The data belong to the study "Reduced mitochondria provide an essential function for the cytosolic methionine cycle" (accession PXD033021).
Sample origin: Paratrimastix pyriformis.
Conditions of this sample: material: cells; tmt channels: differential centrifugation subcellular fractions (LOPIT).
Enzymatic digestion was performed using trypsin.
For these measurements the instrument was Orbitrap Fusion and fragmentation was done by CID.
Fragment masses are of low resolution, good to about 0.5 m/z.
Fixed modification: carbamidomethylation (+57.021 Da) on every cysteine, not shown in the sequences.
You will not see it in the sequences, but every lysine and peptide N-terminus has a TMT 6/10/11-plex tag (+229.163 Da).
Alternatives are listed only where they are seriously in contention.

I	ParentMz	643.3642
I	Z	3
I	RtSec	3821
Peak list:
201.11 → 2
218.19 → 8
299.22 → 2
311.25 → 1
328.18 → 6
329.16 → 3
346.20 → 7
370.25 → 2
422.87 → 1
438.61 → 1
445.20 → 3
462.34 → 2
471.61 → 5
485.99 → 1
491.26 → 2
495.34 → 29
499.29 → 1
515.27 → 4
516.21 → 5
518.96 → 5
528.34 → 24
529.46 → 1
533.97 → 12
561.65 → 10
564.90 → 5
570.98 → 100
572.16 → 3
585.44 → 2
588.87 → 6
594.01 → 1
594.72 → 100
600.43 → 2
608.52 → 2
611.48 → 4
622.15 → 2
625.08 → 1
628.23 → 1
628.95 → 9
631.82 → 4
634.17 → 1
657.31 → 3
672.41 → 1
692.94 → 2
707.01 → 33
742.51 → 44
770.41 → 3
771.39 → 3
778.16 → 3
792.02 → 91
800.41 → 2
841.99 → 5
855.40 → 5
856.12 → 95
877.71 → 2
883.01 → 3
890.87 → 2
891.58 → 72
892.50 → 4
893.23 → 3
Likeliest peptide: KGAEHFQGVAVQAQ - 99%
Molecular formula: C80[13C]8H140N22[15N]2O24
Mass error: +1.4 ppm
Share of listed intensity explained: 84%
Bond coverage: 7 of 13
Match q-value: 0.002
Protein: Acetyl-CoA synthetase (PAPYR_6378, A0ABQ8UIG0)
Protein positions: 576-589
Neutral mass: 1927.071 Da
Termini: one end was not made by the enzyme
Residues whose order the peaks leave open: K1-Q7
Labelled peaks: 218.19 (y2+) | 346.20 (y3+) | 445.20 (y4+) | 516.21 (y5+) | 628.95 (b7++) | 657.31 (b8++) | 707.01 (b9++) | 742.51 (b10++) | 495.34 (b10+++) | 792.02 (b11++) | 528.34 (b11+++) | 856.12 (b12++) | 570.98 (b12+++) | 891.58 (b13++) | 594.72 (b13+++) | 533.97 (y10-H2O++)